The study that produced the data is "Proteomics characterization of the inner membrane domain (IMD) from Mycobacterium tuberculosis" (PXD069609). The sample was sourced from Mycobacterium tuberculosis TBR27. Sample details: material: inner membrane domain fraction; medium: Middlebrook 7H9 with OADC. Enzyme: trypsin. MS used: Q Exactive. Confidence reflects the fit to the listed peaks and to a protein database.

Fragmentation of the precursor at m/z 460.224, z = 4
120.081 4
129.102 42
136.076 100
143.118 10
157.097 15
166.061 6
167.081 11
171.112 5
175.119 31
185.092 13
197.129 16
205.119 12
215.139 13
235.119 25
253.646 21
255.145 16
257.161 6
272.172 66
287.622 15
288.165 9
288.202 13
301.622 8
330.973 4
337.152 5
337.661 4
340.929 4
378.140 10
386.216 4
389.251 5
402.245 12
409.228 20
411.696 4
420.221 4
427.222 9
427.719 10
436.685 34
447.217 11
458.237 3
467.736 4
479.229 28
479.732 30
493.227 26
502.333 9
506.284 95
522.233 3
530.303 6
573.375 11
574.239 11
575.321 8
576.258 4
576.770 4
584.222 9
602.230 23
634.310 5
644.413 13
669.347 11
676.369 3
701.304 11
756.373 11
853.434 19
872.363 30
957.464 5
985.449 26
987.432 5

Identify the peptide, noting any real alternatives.
[Gln->pyro-Glu]-QEHSHVGGGLPSYPHPR (confidence 99%)

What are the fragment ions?
129.102  internal VG-CO
136.076  Y immonium
143.118  internal GL-CO
157.097  internal VG
167.081  internal PS-H2O
171.112  internal GL
175.119  y1
185.092  internal PS
205.119  y3++
235.119  internal PH
253.646  y4++
255.145  y2-NH3
272.172  y2
301.622  b5++
378.140  b3
409.228  y3
427.222  y7++
436.685  b9++
493.227  b10++
506.284  y4
574.239  a5
576.258  b12-H2O++
584.222  b5-H2O
602.230  b5
669.347  y5
701.304  b6
756.373  y6
853.434  y7
872.363  b9
957.464  a10
985.449  b10

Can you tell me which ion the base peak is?
mz=136.076; ion=Y immonium; description=the immonium ion of tyrosine